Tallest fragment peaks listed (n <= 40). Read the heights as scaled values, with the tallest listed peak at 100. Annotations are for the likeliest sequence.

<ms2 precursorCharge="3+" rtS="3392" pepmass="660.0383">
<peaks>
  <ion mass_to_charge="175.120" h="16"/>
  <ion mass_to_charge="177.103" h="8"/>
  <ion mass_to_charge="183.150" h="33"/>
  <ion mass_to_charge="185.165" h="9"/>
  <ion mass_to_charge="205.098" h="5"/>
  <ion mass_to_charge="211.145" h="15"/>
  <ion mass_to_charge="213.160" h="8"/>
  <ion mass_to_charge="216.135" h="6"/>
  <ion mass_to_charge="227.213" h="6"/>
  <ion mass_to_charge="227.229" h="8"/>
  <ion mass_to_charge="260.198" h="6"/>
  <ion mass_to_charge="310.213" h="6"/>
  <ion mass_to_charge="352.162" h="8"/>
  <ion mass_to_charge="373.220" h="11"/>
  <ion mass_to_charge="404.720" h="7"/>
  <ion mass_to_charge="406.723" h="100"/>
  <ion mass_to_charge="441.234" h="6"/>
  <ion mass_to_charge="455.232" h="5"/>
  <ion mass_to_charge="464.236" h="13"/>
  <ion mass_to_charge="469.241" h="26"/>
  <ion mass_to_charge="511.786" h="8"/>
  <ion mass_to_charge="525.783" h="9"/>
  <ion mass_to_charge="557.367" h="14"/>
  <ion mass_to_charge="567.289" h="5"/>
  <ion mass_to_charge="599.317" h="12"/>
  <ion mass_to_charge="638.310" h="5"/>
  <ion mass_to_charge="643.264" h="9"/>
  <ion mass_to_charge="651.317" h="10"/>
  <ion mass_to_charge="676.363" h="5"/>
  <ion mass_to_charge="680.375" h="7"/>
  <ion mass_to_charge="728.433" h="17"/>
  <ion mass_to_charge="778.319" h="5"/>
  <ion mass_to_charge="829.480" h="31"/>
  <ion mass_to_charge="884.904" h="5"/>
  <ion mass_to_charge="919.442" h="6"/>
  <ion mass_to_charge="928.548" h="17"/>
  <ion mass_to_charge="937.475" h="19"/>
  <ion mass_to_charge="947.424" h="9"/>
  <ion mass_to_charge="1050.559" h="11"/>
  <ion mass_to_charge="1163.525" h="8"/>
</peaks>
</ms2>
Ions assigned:
260.198	y2 +IK
557.367	y5 +PTV
728.433	y7 +GN
829.480	y8 +T
928.548	y9 +V
216.135	b2 +SK
567.289	b5 +VDH
680.375	b6 +I
404.720	b7^2 +Q
937.475	b8 +E
469.241	b8^2
1050.559	b9 +I
525.783	b9^2
185.165	IV-CO internal
213.160	IV internal
352.162	VDH internal
Peptide matches:
- SKVDHIQEIVTGNPTVIK | 99%
Formula: C87H148N24O28; Precursor mass error: +1.8 ppm; Explained intensity: 39%; Backbone bonds with an ion: 10 of 17; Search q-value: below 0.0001; Stretches of unproven order: S1-K2, V3-H5, G12-N13, P14-V16, I17-K18

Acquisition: The sample derives from Danio rerio. Digested with trypsin. Method used for fragmentation: HCD.